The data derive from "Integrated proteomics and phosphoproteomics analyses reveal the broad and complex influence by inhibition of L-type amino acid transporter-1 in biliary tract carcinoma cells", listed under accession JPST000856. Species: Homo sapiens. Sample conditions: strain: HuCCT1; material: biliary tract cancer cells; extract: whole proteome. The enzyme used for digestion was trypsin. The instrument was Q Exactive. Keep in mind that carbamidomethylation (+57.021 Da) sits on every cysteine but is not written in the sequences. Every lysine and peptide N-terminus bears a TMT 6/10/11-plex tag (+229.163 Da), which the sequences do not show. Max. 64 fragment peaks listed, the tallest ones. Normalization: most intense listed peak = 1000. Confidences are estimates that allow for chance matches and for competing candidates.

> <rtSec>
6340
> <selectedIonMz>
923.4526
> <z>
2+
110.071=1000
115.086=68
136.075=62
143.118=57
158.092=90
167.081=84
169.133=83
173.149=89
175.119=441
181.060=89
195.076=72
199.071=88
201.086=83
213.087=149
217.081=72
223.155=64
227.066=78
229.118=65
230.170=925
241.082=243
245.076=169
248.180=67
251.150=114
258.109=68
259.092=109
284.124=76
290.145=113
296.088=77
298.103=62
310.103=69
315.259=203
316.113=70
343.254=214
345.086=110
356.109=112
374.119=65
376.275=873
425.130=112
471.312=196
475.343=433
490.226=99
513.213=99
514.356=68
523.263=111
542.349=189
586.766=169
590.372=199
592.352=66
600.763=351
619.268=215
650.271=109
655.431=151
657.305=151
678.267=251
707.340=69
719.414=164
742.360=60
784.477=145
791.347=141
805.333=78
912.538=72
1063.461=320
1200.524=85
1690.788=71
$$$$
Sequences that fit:
1. IQALQ[Deamidated]QQ[Deamidated]ADEAEDR, 90%
Modifications: deamidation on Q5 and deamidation on Q7
Formula: C73[13C]4H125N20[15N]O31
Calculated mass: 1844.8955 Da
Precursor mass error: -2.6 ppm
Matched intensity: 31%
Protein: Tropomyosin alpha-4 chain (TPM4, P67936)
Residues: 14-27
Organism: Homo sapiens
Order not fixed by the main ion series: A8-D9, A11-E12
Peak identities:
m/z 158.092: y1-NH3
m/z 175.119: y1
m/z 230.170: whole tag
m/z 290.145: y2
m/z 315.259: a1
m/z 316.113: Q[Deamidated]AD internal
m/z 343.254: b1
m/z 471.312: b2
m/z 490.226: y4
m/z 514.356: a3
m/z 542.349: b3
m/z 619.268: y5
m/z 655.431: b4
m/z 784.477: b5
m/z 805.333: y7
m/z 912.538: b6